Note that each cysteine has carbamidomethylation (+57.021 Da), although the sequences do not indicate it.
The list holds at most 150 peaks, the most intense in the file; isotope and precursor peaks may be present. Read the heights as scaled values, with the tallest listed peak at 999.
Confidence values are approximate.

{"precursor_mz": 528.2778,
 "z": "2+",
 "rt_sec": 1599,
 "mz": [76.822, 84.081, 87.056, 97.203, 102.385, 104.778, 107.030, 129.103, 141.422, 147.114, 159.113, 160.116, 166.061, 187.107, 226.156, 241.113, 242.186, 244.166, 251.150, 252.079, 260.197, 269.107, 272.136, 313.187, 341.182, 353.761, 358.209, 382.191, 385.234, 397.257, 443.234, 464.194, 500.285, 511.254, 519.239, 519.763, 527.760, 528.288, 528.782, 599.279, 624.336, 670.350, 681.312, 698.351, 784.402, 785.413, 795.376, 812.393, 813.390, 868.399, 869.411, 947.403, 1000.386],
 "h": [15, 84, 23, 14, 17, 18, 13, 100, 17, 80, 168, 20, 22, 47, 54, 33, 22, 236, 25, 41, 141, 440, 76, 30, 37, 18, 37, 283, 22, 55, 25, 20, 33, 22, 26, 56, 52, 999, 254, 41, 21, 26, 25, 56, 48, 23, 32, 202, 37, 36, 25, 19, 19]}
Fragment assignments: 84.081 immonium K-NH3, 87.056 immonium N, 129.103 y1-H2O, 147.114 y1, 226.156 y2-H2O, 244.166 y2, 272.136 b2, 341.182 y3-NH3, 358.209 y3, 519.763 parent-NH3^2, 599.279 b5, 670.350 y6-NH3, 698.351 b6, 784.402 a7, 812.393 b7, 813.390 b7 13C
Call: RDPETVNPK (confidence 99%)
Elemental formula: C44H74N14O16 | Bonds covered: 5 of 8 | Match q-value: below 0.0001 | Order taken from the database: R1-D2, P3-T5

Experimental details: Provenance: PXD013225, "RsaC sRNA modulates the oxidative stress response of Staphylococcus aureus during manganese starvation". The specimen is from Staphylococcus aureus. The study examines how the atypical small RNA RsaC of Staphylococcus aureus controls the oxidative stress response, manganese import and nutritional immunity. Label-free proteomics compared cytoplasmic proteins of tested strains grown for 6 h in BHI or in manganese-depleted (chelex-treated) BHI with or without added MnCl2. The sample: material: cytoplasmic proteins; method: label-free nanoLC-MS/MS. The digestion used trypsin.